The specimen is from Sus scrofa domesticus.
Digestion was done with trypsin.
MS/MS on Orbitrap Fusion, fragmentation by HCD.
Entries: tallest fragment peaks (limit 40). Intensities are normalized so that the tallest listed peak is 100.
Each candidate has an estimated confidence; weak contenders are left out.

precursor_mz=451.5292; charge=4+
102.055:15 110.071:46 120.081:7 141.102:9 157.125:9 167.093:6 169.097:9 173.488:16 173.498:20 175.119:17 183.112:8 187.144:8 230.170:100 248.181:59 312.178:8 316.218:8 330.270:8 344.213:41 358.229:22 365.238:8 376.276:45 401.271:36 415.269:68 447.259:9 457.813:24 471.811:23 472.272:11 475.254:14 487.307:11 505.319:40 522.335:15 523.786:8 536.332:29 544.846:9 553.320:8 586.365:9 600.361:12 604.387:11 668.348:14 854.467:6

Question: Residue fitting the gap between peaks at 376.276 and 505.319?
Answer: The spacing of 129.043 matches glutamate (E), whose residue mass is 129.043.

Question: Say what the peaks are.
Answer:
| m/z | ion |
|---|---|
| 376.276 | y1 +K(+229.16) |
| 505.319 | y2 +E |
| 604.387 | y3 +V |
| 358.229 | b1 +(+229.16)-Q |
| 472.272 | b2 +N |
| 415.269 | b3++ +K(+229.16) |
| 471.811 | b4++ +L |
| 536.332 | b5++ +E |
| 600.361 | b6++ +Q |
| 487.307 | y2-H2O |
| 102.055 | immonium E |
| 230.170 | tag ion |

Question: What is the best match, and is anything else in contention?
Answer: (+229.16)-QNK(+229.16)LEQVEK(+229.16)
Certainty: 0.99

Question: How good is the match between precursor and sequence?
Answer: The expected m/z is 451.5290, making the error +0.4 ppm.

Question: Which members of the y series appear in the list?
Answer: y1, y2 and y3.

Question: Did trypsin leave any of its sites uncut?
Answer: 1 (after K3).